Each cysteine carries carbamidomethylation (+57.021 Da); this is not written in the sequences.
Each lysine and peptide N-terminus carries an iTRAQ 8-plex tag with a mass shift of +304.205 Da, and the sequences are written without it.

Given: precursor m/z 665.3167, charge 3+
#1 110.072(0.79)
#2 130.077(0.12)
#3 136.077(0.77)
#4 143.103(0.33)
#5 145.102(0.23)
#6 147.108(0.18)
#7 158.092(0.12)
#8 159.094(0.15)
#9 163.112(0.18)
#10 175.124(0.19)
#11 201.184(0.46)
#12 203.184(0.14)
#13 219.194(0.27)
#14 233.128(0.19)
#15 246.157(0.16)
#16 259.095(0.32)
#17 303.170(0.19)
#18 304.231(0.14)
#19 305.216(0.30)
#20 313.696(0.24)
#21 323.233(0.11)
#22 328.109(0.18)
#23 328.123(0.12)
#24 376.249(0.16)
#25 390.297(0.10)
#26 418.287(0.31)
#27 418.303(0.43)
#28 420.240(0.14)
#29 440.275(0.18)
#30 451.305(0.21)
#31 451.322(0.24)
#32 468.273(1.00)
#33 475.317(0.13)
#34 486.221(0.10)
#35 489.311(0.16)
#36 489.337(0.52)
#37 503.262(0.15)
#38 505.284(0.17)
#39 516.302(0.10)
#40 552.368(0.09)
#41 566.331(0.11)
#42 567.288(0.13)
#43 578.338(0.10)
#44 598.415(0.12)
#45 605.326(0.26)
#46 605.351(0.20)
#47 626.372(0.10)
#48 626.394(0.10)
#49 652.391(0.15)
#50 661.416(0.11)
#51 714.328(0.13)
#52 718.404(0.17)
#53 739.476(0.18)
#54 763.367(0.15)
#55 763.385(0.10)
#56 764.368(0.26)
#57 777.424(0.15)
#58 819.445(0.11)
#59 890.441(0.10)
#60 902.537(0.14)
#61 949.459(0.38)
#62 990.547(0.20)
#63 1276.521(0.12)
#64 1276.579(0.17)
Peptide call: YHIPDDWPYQEAR, 99%
Formula: C85[13C]7H128N23[15N]O26; Intensity explained: 39%; From protein: Flap endonuclease 1 (DS421_19g650120, A0A6B9VA63); Position in protein: 269-281; Species: Arachis hypogaea; Stretches of unproven order: P4-D6, P8-Y9, Q10-E11
Fragment matches: 175.124: y1, 246.157: y2, 503.262: y4, 763.367: y6, 949.459: y7, 1276.579: y10, 468.273: b1, 605.326: b2, 303.170: b2++, 718.404: b3, 158.092: y1-NH3, 486.221: y4-NH3, 440.275: a1, 328.109: internal-PDD, 110.072: imm. H, 136.077: imm. Y, 159.094: imm. W, 305.216: intact tag

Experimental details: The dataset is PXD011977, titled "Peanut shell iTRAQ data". Species of origin: Arachis hypogaea. Experimental condition: run type: fraction series; material: shell; extract: high-pH reversed-phase peptide fraction; itraq channels: mixed treatment conditions. Digested with trypsin. The mass spectrometer was TripleTOF 5600.